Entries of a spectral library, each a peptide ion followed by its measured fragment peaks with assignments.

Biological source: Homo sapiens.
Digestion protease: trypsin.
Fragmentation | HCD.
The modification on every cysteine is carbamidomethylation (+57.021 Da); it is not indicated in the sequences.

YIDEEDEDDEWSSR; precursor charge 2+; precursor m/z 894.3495
{119.050, 3}
{130.052, 1}
{136.076, 53} "Imm-Y"
{170.177, 2}
{175.120, 10} "y1"
{185.058, 2}
{204.138, 3}
{217.083, 4} "internal-DE-CO"
{220.573, 2}
{227.195, 2}
{241.084, 2}
{245.077, 21} "internal-DE"
{249.135, 4}
{249.161, 100} "a2"
{262.152, 14} "y2"
{265.352, 2}
{274.152, 2}
{277.155, 24} "b2"
{330.123, 3}
{349.184, 50} "y3"
{374.122, 14} "internal-DEE"
{385.022, 2}
{392.185, 20} "b3"
{408.143, 3}
{458.199, 3}
{489.147, 4} "internal-DEED"
{503.216, 4} "b4-H2O"
{521.228, 10} "b4"
{535.265, 29} "y4"
{537.186, 3}
{632.263, 4} "b5-H2O"
{650.271, 5} "b5"
{664.307, 14} "y5"
{701.750, 3}
{731.287, 3}
{735.789, 3}
{765.306, 4}
{779.333, 21} "y6"
{824.455, 3}
{1005.394, 4} "y8-H2O"
{1023.401, 21} "y8"
{1138.432, 46} "y9"
{1249.470, 4} "y10-H2O"
{1251.464, 3}
{1267.468, 28} "y10"
{1268.487, 11}
{1396.517, 4} "y11"
{1397.508, 10}
{1511.557, 26} "y12"
{1541.689, 3}
Match confidence: 99%